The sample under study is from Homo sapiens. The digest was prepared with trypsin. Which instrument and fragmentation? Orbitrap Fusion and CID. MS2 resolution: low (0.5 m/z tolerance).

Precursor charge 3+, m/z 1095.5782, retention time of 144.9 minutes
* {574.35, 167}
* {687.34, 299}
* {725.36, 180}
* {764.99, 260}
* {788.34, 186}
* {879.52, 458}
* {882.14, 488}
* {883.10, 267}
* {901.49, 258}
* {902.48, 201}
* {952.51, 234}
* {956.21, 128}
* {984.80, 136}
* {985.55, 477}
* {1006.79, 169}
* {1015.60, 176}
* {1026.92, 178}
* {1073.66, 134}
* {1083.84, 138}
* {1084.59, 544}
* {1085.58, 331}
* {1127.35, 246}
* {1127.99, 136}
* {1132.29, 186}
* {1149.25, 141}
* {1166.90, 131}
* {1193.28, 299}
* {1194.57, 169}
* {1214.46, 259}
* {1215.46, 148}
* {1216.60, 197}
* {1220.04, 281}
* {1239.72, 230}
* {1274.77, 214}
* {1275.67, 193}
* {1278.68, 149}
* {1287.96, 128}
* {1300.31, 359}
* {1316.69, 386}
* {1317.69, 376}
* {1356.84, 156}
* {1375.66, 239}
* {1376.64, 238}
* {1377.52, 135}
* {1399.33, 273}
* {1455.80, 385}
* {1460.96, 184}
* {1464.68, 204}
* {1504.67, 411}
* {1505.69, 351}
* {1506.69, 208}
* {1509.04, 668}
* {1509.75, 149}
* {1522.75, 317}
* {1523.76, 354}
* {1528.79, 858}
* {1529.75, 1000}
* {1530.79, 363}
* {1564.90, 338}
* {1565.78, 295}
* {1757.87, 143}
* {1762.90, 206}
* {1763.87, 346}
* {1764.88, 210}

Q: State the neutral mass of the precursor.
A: 3283.713 Da, found by subtracting 1.00728 from the m/z and multiplying the difference by 3.

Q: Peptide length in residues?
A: The peptide is 24 residues long.

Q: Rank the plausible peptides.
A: [TMT6plex]-ENTITINC[Carbamidomethyl]VTFPHPDTMPEQQLLK[TMT6plex] (secure)

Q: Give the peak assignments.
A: y11 M+1 at 1529.75 | y11 at 1528.79 | y7 at 1084.59 | y13^2 at 882.14 | y9 at 1316.69 | y9 M+1 at 1317.69 | b11 M+1 at 1523.76 | y7 M+1 at 1085.58 | b11 at 1522.75 | b4 at 687.34 | y11^2 at 764.99 | b19^2 at 1214.46 | b6 at 901.49 | b10 at 1375.66 | b10 M+1 at 1376.64 | b9 at 1274.77 | y13 at 1762.90 | b9 M+1 at 1275.67 | b5 at 788.34 | b16-NH3^2 or b16-H2O^2 at 1026.92 | b7 at 1015.60 | b3 at 574.35 | b15^2 at 984.80

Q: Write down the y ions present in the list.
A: y7, y9, y11 and y13.